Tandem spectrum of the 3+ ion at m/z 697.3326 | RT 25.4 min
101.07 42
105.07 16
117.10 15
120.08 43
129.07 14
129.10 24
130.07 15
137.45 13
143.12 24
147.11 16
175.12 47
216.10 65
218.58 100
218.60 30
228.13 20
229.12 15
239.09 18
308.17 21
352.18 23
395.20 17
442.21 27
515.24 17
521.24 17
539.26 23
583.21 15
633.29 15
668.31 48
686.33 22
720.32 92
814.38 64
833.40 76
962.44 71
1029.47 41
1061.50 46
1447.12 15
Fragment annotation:
- y1, 147.11
- y5, 633.29
- y6, 720.32
- y7, 833.40
- y8, 962.44
- y9, 1061.50
- b2, 308.17
- b3, 395.20
- b5, 539.26
- b6, 686.33
- b7, 814.38
- b9, 1029.47
- b9++, 515.24
- y1-H2O, 129.10
- b5-H2O, 521.24
- b6-H2O, 668.31
- b8-H2O++, 442.21
- a1, 143.12
- QS internal, 216.10
- QV internal, 228.13
- VE internal, 229.12
- Imm-Q, 101.07
- Imm-F, 120.08
Peptide matches:
1. [Carbamidomethyl]-IHSGSFQSQVELSNDQEK, 55%
2. IH[Carbamidomethyl]SGSFQSQVELSNDQEK, 20%
3. none of these, 25%
Too few site-determining ions to place the modification firmly.

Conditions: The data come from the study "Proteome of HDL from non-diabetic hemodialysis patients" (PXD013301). The sample originates from Homo sapiens. The sample: material: HDL from plasma; clinical group: hemodialysis, non-diabetic. Protein cleavage by trypsin. Spectra were acquired on Q Exactive.